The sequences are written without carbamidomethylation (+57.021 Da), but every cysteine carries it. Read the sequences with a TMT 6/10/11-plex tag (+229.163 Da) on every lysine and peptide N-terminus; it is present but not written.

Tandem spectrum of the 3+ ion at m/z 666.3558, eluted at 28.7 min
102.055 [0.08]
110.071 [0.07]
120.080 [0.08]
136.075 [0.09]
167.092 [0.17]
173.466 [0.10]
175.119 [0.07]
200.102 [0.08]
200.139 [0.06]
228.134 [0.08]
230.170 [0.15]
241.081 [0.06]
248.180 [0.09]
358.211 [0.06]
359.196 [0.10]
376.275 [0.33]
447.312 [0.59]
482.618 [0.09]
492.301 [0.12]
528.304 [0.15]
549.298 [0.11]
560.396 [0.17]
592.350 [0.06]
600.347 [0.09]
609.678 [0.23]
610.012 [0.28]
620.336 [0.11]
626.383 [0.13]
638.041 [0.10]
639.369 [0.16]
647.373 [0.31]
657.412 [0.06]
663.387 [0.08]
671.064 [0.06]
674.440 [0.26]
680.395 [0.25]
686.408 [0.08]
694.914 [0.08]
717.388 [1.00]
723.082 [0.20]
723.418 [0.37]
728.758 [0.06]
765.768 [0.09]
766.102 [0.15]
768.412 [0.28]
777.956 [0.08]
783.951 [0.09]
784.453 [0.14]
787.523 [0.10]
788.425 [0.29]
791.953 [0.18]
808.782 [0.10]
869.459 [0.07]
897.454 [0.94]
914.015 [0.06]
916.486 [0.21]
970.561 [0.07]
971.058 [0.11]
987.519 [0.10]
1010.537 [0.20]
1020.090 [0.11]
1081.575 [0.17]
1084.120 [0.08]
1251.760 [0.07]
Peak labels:
* 175.119 = y1+
* 549.298 = y5+
* 620.336 = y6+
* 717.388 = y7+
* 359.196 = y7++
* 788.425 = y8+
* 916.486 = y9+
* 987.519 = y10+
* 492.301 = b2+
* 639.369 = b3+
* 768.412 = b4+
* 897.454 = b5+
* 1010.537 = b6+
* 1081.575 = b7+
* 869.459 = a5+
* 102.055 = immonium E
* 120.080 = immonium F
* 136.075 = immonium Y
* 230.170 = tag ion
Potential peptides:
1. YVFEELAQAPATSSVR	firm, 99%
Molecular formula: C87[13C]4H142N21[15N]O28; Mass error: -0.6 ppm; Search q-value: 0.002; From protein: Coatomer subunit epsilon (CTHT_0052450, G0SDN9); Species: Chaetomium thermophilum; Precursor neutral mass: 1996.046 Da; Stretches of unproven order: Y1-V2, T12-V15

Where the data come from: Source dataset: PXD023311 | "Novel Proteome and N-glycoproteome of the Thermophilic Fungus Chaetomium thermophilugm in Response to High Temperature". The sample under study is from Thermochaetoides thermophila. Sample details: strain: CGMCC 3.17990; material: mycelium; medium: CCM medium; time: 3 days growth; temperature: 30, 50 and 55 °C mixed in one TMT set; fraction: 5. Peptides were generated by digestion with trypsin. Spectra were acquired by HCD fragmentation; the instrument was Q Exactive Plus.